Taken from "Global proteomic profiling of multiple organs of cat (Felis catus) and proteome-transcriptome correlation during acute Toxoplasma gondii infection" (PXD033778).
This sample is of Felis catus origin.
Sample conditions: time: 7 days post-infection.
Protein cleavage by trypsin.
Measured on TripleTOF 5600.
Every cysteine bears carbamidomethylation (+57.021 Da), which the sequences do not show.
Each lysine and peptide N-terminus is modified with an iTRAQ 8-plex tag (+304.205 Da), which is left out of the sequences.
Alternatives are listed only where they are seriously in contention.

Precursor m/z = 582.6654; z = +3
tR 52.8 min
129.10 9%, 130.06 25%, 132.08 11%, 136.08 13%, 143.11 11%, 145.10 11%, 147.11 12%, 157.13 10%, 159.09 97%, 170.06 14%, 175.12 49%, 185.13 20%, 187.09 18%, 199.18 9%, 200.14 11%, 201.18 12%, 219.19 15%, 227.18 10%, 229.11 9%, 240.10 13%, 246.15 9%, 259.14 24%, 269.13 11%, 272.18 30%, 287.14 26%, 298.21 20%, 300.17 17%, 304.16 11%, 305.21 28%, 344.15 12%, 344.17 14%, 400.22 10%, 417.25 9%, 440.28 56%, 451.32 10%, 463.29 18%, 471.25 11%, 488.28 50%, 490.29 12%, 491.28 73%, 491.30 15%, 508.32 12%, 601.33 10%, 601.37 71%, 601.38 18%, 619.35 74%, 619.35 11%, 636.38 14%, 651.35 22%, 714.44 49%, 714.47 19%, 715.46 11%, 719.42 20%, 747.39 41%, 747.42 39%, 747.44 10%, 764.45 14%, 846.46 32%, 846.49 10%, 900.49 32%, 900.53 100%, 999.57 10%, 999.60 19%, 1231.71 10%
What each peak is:
- 175.12: y1 +R
- 304.16: y2 +E
- 417.25: y3 +L
- 488.28: y4 +A
- 601.37: y5 +L
- 714.44: y6 +L
- 900.53: y7 +W
- 999.60: y8 +V
- 491.30: b1 +W
- 619.35: b2 +Q
- 747.42: b3 +Q
- 846.46: b4 +V
- 287.14: y2-NH3
- 400.22: y3-NH3
- 471.25: y4-NH3
- 601.33: b2-H2O
- 463.29: a1
- 719.42: a3
- 157.13: internal-LA-CO
- 185.13: internal-LA
- 199.18: internal-LL-CO
- 227.18: internal-LL
- 272.18: internal-WL-CO
- 298.21: internal-LLA
- 300.17: internal-WL
- 159.09: imm(W)
- 305.21: intact tag
Call: WQQVWLLALER 0.99
Formula: C76[13C]7H128N21[15N]O19 | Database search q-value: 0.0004 | Neutral mass: 1744.974 Da | Residues the ladder does not order: none